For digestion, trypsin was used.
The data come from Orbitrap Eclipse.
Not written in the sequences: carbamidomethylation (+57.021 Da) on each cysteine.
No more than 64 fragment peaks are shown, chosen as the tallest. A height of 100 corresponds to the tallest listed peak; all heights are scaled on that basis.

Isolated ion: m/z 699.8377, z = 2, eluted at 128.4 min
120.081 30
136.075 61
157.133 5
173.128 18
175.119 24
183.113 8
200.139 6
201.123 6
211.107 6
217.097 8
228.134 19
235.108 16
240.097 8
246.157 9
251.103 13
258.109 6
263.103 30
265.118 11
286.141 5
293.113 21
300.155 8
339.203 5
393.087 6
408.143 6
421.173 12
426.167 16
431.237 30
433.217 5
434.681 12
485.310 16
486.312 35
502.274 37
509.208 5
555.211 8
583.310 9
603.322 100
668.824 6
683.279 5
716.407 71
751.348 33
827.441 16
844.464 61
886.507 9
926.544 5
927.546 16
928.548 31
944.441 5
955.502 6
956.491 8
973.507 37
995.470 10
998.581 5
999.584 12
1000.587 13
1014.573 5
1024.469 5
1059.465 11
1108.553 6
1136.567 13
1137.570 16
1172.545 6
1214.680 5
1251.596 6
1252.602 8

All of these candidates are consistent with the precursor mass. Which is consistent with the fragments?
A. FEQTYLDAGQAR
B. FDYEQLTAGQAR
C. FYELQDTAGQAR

FDYEQLTAGQAR, option B.

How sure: confident
Fragment annotation: 120.081 [imm F] | 136.075 [imm Y] | 175.119 [y1+] | 235.108 [a2+] | 240.097 [EQ-H2O internal] | 246.157 [y2+] | 258.109 [EQ internal] | 263.103 [b2+] | 265.118 [YE-CO internal] | 293.113 [YE internal] | 408.143 [DYE internal] | 421.173 [YEQ internal] | 426.167 [b3+] | 431.237 [y4+] | 502.274 [y5+] | 555.211 [b4+] | 603.322 [y6+] | 716.407 [y7+] | 827.441 [y8-NH3+] | 844.464 [y8+] | 955.502 [y9-H2O+] | 973.507 [y9+] | 1136.567 [y10+] | 1137.570 [y10+ 13C] | 1251.596 [y11+] | 1252.602 [y11+ 13C]